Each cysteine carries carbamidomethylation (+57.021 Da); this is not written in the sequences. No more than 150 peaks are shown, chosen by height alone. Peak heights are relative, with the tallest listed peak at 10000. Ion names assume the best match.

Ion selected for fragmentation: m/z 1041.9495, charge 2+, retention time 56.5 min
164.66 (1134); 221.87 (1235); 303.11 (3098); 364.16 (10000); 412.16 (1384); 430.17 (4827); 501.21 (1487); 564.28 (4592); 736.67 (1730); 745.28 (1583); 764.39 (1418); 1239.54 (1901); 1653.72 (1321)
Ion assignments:
y3: 364.16
y5: 564.28
y7: 764.39
y12: 1239.54
y16: 1653.72
b3: 430.17
b4: 501.21
b6: 745.28
b3-H2O: 412.16
Ranking:
1) YEHADEVSASDDSITVCGK (very likely)
Precursor mass error: -0.2 ppm
Intensity explained: 80%
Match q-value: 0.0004
Residues whose order the peaks leave open: Y1-H3, D5-E6, S8-D12, S13-I14, T15-V16, C17-K19

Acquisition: Experimental condition: organism: human gut metagenome; material: feces. The protein sample was treated with trypsin for digestion. The mass spectrometer used for acquisition was Q Exactive HF.